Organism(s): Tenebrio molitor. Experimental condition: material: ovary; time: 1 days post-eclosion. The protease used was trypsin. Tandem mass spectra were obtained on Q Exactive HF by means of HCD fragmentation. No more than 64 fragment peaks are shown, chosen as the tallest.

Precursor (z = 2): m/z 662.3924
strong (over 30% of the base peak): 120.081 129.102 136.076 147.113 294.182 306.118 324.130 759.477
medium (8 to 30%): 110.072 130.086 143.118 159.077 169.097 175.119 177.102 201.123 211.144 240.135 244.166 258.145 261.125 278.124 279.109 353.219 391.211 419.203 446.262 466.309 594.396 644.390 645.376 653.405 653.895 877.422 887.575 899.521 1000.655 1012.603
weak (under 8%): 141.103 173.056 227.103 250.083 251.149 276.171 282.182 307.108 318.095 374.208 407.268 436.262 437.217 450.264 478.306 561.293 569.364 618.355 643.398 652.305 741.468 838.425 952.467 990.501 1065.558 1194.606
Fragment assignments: [(147.113, "y1+ +K"), (294.182, "y2+ +F"), (407.268, "y3+ +L"), (478.306, "y4+ +A"), (759.477, "y7+ +PAI"), (887.575, "y8+ +K"), (1000.655, "y9+ +L"), (569.364, "y10++ +H"), (324.130, "b2+ +(cam)-EH"), (437.217, "b3+ +L"), (129.102, "y1-H2O+"), (130.086, "y1-NH3+"), (276.171, "y2-H2O+"), (306.118, "b2-H2O+"), (419.203, "b3-H2O+"), (899.521, "b8-H2O+"), (450.264, "b8-H2O++"), (1012.603, "b9-H2O+"), (159.077, "a1+"), (141.103, "internal-PA-CO"), (169.097, "internal-PA"), (251.149, "internal-HL"), (282.182, "internal-PAI"), (353.219, "internal-PAIA"), (110.072, "immonium H"), (120.081, "immonium F")]
Sequence: (cam)-EHLKPAIALFK
Match probability: 60%
Other candidates: E(cam)HLKPAIALFK (confidence 20%); EH(cam)LKPAIALFK (confidence 5%)
Positional isomers that this scan does not fully resolve.